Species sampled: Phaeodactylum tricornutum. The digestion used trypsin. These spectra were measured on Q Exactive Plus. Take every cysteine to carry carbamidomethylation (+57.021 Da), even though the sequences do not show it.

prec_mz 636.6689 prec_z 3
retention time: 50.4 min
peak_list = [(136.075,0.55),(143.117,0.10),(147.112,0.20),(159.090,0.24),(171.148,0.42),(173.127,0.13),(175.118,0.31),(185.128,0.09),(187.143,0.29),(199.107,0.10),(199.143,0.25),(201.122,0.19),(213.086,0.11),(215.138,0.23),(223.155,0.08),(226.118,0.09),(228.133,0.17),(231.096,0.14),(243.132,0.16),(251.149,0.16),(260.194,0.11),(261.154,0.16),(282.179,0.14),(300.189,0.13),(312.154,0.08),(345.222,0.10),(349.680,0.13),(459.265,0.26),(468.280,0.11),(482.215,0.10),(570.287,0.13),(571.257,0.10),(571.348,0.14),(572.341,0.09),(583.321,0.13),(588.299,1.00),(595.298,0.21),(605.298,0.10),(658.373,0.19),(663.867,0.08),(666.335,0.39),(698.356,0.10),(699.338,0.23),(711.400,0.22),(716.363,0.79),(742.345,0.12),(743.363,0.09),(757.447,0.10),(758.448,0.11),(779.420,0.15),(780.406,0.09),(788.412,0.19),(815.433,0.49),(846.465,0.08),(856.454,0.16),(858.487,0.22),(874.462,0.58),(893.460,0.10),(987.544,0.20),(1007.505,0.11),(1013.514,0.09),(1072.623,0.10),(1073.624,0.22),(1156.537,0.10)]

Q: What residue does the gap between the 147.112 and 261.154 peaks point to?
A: Peak-to-peak difference 114.042; matches asparagine (N), residue mass 114.043.

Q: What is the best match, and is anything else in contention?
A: HLACLALNNLSIPTENK
How sure: very likely, 90%

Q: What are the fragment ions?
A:
147.112,y1
223.155,a2
251.149,b2
261.154,y2
482.215,b4
570.287,y5-H2O
588.299,y5
595.298,b5
666.335,b6
779.420,b7
788.412,y7
893.460,b8
1007.505,b9

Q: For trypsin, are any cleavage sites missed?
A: Missed cleavages: none.

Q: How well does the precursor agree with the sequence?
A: Calculation gives m/z 636.6718, hence an error of -4.5 ppm.

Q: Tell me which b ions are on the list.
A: b2, b4, b5, b6, b7, b8 and b9.

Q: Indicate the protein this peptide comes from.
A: Uncharacterized protein (PTTT1_LOCUS12891, A0A8J9S1Z5), residues 99 to 115.